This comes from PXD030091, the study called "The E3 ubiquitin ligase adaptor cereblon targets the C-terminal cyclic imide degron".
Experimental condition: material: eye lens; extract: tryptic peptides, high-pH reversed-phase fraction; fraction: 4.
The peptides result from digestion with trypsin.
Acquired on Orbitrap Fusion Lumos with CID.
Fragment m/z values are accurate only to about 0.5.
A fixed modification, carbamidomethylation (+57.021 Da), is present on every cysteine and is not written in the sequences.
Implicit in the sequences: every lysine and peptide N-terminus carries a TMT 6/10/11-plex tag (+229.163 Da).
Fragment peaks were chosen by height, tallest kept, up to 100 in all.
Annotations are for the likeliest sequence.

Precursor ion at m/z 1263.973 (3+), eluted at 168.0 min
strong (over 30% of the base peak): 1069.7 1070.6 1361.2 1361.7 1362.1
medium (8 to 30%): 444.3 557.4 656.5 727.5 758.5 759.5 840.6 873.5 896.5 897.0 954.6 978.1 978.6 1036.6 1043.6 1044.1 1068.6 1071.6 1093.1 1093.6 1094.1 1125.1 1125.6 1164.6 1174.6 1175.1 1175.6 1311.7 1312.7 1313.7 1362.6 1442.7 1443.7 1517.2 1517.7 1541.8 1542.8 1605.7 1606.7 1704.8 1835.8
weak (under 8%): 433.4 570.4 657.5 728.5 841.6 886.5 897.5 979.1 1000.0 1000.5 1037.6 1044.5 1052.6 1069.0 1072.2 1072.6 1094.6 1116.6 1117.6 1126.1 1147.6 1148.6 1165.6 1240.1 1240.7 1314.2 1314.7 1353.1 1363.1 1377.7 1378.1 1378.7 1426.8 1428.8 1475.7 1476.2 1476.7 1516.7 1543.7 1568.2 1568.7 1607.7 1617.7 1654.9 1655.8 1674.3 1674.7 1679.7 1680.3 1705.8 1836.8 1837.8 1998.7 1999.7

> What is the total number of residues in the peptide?
It has 28 residues.

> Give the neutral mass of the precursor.
3788.897 Da, found by subtracting 1.00728 from the m/z and multiplying the difference by 3.

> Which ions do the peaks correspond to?
433.4 -> y_2 +GK, 570.4 -> y_3 +H, 758.5 -> y_5 +ST, 873.5 -> y_6 +D, 1036.6 -> y_7 +Y, 1164.6 -> y_8 +Q, 1311.7 -> y_9 +F, 1442.7 -> y_10 +M, 1605.7 -> y_11 +Y, 1704.8 -> y_12 +V, 1835.8 -> y_13 +M, 1000.0 -> y_14++ +Y, 1068.6 -> y_15++ +H, 1125.1 -> y_16++ +L, 1361.7 -> y_20++, 1475.7 -> y_22++ +ND, 444.3 -> b_2 +VD, 557.4 -> b_3 +I, 656.5 -> b_4 +V, 727.5 -> b_5 +A, 840.6 -> b_6 +I, 954.6 -> b_7 +N, 1069.7 -> b_8 +D, 1426.8 -> b_11 +PFI, 1541.8 -> b_12 +D, 1654.9 -> b_13 +L, 896.5 -> b_14++ +H, 978.1 -> b_15++ +Y, 1043.6 -> b_16++ +M, 1093.1 -> b_17++ +V, 1174.6 -> b_18++ +Y, 1240.1 -> b_19++ +M, 1377.7 -> b_21++ +FQ, 1517.2 -> b_23++ +YD, 1147.6 -> y_8-NH3, 1052.6 -> b_8-NH3, 657.5 -> b_4 M+1, 728.5 -> b_5 M+1, 759.5 -> y_5 M+1, 841.6 -> b_6 M+1, 1037.6 -> y_7 M+1, 1070.6 -> b_8 M+1, 1148.6 -> y_8-NH3 M+1, 1165.6 -> y_8 M+1, 1443.7 -> y_10 M+1, 1542.8 -> b_12 M+1, 1606.7 -> y_11 M+1, 1655.8 -> b_13 M+1, 1705.8 -> y_12 M+1, 1836.8 -> y_13 M+1

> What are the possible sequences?
VDIVAINDPFIDLHYMVYMFQYDSTHGK
Confidence: very strong, 99%
Runners-up: nothing close